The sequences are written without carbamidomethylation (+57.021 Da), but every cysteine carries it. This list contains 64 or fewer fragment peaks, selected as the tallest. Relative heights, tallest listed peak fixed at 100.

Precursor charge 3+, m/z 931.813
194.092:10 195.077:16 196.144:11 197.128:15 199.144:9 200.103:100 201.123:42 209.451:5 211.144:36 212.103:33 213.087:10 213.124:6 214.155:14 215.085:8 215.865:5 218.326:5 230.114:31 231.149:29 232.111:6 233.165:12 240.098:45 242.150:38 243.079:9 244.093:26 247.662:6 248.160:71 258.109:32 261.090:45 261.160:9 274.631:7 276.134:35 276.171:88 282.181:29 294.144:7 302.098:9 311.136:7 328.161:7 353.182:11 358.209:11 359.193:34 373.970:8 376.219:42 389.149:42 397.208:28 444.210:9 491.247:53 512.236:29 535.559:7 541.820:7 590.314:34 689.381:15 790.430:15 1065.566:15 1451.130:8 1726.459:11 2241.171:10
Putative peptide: FKPLADDLQAQMEQLFQTVVDQTK (prob. 0.90)
Modifications: none
Theoretical neutral mass: 2792.4055 Da
Matched intensity: 42%
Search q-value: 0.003
Precursor neutral mass: 2792.417 Da
Termini: one end was not made by the enzyme
Order taken from the database: F1-K2, P3-L15, F16-Q17, T23-K24
Annotation: 248.160 y2, 276.171 b2, 282.181 int PLA, 302.098 int ADD, 328.161 int QAQ, 358.209 y3-H2O, 359.193 y3-NH3, 376.219 y3, 389.149 int QME, 397.208 int PLAD, 444.210 int VDQT, 491.247 y4, 512.236 int PLADD, 590.314 y5, 689.381 y6, 790.430 y7, 1065.566 y9

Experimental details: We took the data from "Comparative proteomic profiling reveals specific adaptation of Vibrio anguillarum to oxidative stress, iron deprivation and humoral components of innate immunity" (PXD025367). Sample conditions: organism: Vibrio anguillarum. Proteolysis was carried out with trypsin. MS2 spectra: HCD, acquired on Q Exactive.